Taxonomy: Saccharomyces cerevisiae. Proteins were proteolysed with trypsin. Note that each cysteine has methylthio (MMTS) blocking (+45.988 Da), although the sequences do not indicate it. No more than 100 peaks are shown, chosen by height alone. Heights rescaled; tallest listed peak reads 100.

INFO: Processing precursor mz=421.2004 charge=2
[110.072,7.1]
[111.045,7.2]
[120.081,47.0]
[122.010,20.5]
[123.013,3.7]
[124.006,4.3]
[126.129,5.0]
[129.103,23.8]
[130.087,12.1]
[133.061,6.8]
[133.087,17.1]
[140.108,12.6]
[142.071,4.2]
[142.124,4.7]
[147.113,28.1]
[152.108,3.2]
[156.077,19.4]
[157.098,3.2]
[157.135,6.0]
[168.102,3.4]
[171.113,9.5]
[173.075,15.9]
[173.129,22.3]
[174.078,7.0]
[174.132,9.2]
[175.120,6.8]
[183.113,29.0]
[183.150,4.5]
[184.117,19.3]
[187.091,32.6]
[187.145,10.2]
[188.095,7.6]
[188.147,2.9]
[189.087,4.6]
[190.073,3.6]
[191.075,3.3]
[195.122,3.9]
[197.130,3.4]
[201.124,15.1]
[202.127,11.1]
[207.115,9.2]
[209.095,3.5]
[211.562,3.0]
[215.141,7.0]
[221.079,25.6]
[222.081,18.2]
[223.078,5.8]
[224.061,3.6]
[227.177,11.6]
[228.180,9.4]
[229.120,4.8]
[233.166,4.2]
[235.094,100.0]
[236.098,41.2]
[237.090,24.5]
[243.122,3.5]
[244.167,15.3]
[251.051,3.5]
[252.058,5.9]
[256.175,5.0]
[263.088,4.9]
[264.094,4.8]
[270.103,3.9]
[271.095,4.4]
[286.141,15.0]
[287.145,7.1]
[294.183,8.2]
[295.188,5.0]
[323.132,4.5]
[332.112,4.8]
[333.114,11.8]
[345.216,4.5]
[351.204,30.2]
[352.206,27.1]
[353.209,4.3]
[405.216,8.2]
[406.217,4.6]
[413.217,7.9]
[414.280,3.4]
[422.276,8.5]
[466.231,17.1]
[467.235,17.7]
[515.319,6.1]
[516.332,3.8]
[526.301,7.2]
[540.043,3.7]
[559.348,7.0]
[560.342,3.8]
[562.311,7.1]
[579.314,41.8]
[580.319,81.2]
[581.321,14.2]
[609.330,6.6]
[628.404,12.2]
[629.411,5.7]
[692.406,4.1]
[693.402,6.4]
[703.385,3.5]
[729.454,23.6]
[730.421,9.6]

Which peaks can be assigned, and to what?
- 120.081: immonium F
- 122.010: a1
- 123.013: a1 13C
- 129.103: y1-H2O
- 130.087: y1-NH3
- 147.113: y1
- 235.094: a2
- 236.098: a2 13C
- 263.088: b2
- 286.141: LDG internal
- 294.183: y2
- 351.204: y3
- 466.231: y4
- 579.314: y5
- 692.406: y6

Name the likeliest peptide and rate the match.
1) CILDGFK (99%)

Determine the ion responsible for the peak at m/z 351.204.
The signal at m/z 351.204 is annotated y3: the last 3 residues (GFK), charge 1+.